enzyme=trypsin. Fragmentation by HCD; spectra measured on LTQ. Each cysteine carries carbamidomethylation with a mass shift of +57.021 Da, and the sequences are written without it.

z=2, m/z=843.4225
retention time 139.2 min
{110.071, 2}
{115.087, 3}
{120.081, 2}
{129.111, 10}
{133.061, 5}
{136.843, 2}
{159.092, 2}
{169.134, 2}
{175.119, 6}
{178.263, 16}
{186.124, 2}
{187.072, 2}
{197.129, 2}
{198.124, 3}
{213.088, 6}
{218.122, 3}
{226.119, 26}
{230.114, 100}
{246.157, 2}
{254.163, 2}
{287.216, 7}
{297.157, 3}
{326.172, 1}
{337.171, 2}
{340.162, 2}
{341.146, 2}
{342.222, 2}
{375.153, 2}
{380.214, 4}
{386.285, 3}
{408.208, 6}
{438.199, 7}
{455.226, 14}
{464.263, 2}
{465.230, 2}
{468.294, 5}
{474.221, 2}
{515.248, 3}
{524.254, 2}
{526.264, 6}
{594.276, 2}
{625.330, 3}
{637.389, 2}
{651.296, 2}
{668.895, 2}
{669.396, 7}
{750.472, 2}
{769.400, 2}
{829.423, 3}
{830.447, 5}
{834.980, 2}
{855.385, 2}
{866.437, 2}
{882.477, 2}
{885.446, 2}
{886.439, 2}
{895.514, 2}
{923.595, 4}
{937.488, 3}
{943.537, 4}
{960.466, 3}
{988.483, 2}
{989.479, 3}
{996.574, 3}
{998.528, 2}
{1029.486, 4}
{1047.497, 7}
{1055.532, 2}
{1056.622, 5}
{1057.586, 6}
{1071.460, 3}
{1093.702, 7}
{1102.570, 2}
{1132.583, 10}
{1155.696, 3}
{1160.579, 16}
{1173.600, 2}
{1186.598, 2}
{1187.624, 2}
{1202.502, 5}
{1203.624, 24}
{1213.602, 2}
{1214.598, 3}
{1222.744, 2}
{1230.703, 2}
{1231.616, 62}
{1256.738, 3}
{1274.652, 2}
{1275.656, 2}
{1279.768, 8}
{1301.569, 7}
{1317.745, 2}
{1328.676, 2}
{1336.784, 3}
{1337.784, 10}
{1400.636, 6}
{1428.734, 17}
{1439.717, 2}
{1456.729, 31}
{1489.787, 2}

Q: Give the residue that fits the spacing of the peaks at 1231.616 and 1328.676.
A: Observed 97.060, residue mass 97.053, matched to proline (P).

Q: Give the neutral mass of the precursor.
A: A neutral mass of 1684.830 Da follows from (m/z − 1.00728) × 2.

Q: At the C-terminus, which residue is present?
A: Residue: asparagine (N).

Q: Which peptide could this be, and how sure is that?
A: RPEIEGFMSIAPQPN - secure, 99%

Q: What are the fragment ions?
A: 230.114 -> y2 | 1231.616 -> b11 | 1456.729 -> b13 | 226.119 -> internal PQ | 1203.624 -> a11 | 1428.734 -> a13 | 1160.579 -> b10 | 455.226 -> y4 | 1132.583 -> a10 | 1047.497 -> b9 | 438.199 -> y4-NH3 | 526.264 -> y5 | 213.088 -> y2-NH3 | 133.061 -> y1 | 1029.486 -> b9-H2O | 198.124 -> internal PQ-CO | 625.330 -> b5 | 960.466 -> b8 | 297.157 -> internal APQ | 515.248 -> b9-H2O^2 | 829.423 -> b7 | 1214.598 -> b11-NH3 | 254.163 -> b2 | 341.146 -> y3-NH3 | 187.072 -> internal EG | 1213.602 -> b11-H2O | 1328.676 -> b12 | 120.081 -> imm(F) | 524.254 -> b9^2 | 340.162 -> y3-H2O | 1439.717 -> b13-NH3

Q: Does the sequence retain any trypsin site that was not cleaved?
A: No site was missed.

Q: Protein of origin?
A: Alpha/beta hydrolase protein (RHE_CH02255, Q2K801), residues 121 to 135.